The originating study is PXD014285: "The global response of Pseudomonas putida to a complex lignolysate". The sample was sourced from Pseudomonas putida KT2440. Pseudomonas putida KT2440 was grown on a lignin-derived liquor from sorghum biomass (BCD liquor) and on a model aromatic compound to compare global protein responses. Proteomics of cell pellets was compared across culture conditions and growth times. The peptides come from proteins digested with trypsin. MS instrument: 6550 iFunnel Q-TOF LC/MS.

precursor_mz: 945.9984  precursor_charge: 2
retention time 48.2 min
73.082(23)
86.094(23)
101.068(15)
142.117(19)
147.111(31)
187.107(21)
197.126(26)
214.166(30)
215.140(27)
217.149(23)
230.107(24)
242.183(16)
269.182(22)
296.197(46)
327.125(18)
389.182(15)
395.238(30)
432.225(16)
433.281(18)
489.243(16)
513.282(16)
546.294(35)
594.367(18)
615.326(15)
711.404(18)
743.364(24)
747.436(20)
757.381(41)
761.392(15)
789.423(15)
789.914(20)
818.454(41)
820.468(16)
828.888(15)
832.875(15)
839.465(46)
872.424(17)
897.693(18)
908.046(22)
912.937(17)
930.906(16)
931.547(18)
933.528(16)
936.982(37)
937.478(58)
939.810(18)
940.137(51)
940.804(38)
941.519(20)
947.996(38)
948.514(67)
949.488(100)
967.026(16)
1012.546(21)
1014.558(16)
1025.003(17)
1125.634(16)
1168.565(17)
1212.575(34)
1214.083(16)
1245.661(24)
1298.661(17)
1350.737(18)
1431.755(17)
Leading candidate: LTVFGQDQAIDSLATAIK [90%]
Calculated monoisotopic mass: 1890.0098 Da
Mass error: -14.6 ppm
Measured neutral mass: 1889.982 Da
Order taken from the database: L1-T2, F4-Q6, Q8-A9, D11-I17
Interpreted peaks: 147.111 = y1 | 818.454 = y8 | 931.547 = y9 | 1245.661 = y12 | 789.423 = y15 2+ | 215.140 = b2 | 761.392 = b7 | 197.126 = b2-H2O | 296.197 = b3-H2O | 743.364 = b7-H2O | 872.424 = b8-NH3 | 86.094 = immonium L/I